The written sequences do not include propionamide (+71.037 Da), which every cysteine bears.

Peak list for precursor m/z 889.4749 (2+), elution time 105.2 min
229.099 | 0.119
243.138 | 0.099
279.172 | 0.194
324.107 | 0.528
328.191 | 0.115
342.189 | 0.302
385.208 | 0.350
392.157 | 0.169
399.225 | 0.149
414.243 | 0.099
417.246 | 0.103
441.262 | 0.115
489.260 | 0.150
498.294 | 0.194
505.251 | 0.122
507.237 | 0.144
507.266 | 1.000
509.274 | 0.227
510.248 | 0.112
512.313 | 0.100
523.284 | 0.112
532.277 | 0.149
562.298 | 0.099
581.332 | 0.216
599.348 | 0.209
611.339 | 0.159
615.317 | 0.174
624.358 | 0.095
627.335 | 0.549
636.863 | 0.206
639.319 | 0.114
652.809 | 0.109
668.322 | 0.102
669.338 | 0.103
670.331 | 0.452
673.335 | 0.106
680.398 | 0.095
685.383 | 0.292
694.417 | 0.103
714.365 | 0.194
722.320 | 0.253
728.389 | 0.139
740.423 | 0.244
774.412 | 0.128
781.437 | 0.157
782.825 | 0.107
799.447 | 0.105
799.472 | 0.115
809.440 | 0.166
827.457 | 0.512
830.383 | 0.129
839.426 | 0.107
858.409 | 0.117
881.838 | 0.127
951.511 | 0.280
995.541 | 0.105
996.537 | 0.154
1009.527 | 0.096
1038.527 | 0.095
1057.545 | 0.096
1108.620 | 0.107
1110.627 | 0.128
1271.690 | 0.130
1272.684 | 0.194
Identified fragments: y2 at 279.172, y4 at 507.266, y5 at 670.331, y8 at 951.511, y9 at 1038.527, b3 at 328.191, b4 at 385.208, b5 at 498.294, b6 at 627.335, b7 at 740.423, b8 at 827.457, b10 at 995.541, b11 at 1108.620, b12 at 1271.690, b8-H2O at 809.440, internal PML at 342.189, internal VGLE at 399.225, internal LYPM at 505.251, internal PALYPM at 673.335, b12 iso1 at 1272.684
Suggested sequence: DLVGLELSPALYPMLF (very strong)
Calculated mass: 1776.9372 Da
Precursor error: -1.1 ppm
Explained intensity: 45%
Bonds covered: 10 of 15
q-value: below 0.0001
From protein: Neurofibromin (NF1, P21359)
Protein positions: 919-934
Species: Homo sapiens
Observed mass: 1776.935 Da
Order not fixed by the main ion series: D1-V3, P9-A10, P13-M14, L15-F16

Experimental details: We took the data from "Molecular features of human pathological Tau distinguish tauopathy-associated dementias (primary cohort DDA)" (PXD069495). Sample: Homo sapiens. Protease for the digest: trypsin. Note that the instrument was timsTOF Pro.